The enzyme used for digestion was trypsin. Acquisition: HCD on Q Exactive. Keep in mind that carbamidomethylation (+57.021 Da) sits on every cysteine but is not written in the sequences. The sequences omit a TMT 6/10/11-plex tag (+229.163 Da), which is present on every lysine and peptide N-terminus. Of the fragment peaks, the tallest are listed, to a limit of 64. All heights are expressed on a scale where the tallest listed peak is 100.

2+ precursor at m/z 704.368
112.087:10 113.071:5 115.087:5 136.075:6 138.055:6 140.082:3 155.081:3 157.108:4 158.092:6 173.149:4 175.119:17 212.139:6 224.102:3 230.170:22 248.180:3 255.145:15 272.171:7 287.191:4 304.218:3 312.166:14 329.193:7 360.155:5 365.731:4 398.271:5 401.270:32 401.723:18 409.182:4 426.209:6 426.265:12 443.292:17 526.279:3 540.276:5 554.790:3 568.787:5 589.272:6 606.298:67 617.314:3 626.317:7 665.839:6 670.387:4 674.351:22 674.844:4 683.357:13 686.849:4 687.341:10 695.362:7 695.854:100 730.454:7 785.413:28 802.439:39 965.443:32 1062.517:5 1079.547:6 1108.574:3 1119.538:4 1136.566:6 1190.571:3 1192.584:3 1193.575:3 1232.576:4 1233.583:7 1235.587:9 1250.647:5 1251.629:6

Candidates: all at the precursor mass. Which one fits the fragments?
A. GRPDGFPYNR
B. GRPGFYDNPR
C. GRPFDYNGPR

Candidate C.

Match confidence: near certain
Peaks accounted for: 112.09: imm(R-NH3) | 136.08: imm(Y) | 155.08: int GP | 157.11: y_1-H2O | 158.09: y_1-NH3 | 175.12: y_1 | 230.17: tag ion | 255.15: y_2-NH3 | 272.17: y_2 | 287.19: b_1 | 312.17: y_3-NH3 | 329.19: y_3 | 360.16: int PFD | 401.72: b_5^2 | 426.21: y_4-NH3 | 426.27: b_2-NH3 | 443.29: b_2 | 540.28: b_7^2 | 568.79: b_8^2 | 589.27: y_5-NH3 | 606.30: y_5 | 617.31: b_9^2 | 670.39: b_4-NH3 | 695.36: prec-H2O^2 | 695.85: prec-NH3^2 | 785.41: b_5-NH3 | 802.44: b_5 | 965.44: y_8 | 1062.52: b_7-NH3 | 1079.55: b_7 | 1108.57: a_8 | 1119.54: b_8-NH3 | 1136.57: b_8